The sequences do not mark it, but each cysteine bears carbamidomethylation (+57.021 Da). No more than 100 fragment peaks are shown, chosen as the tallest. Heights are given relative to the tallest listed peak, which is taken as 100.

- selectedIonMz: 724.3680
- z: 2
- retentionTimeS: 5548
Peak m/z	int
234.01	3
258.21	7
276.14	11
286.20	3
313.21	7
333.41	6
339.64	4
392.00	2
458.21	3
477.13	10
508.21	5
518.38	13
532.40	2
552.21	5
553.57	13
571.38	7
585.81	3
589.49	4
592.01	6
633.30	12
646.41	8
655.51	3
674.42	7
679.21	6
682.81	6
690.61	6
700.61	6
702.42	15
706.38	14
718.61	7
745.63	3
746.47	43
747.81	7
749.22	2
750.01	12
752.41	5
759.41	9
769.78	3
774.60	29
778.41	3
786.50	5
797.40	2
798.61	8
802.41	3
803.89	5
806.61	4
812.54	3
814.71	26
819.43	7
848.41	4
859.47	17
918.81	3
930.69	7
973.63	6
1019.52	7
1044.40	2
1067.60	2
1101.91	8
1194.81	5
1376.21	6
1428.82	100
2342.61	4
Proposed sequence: SMGAEIIIDNAGEK
Conf.: 0.99
Modifications: none
Formula: C60H102N16O23S
Calculated monoisotopic mass: 1446.7024 Da
Error: +13.1 ppm
Backbone bonds with an ion: 5 of 13
Protein: Peptidase T (pepT, A0A975BAN2)
Species: Desulfonema limicola
Order not shown by the fragments: S1-I6, N10-A11, G12-K14
Fragment ions:
276.14: b3 or y2
333.41: y3
458.21: b5-H2O
518.38: y5
571.38: b6-H2O
589.49: b6
633.30: y6
674.42: a7
702.42: b7
746.47: y7
797.40: b8-H2O
859.47: y8
930.69: b9

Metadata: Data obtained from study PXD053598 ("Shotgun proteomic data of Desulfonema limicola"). Sampled organism(s): Desulfonema limicola str. Jadebusen. Cell pellets lysed in urea/thiourea buffer, reduced, alkylated, trypsin in-solution digest; 1 µg peptides on nanoRSLC trap plus 25 cm C18 column, 240-min gradient, captive spray ESI positive, amaZon speed ETD ion trap, top-20 MS/MS. The sample: strain: Jadebusen; material: cells; extract: whole-cell urea/thiourea lysate, tryptic in-solution digest (shotgun). For digestion, trypsin was used. Acquired on Bruker Daltonics amaZon series. The fragment scans are low resolution (about ±0.5 m/z).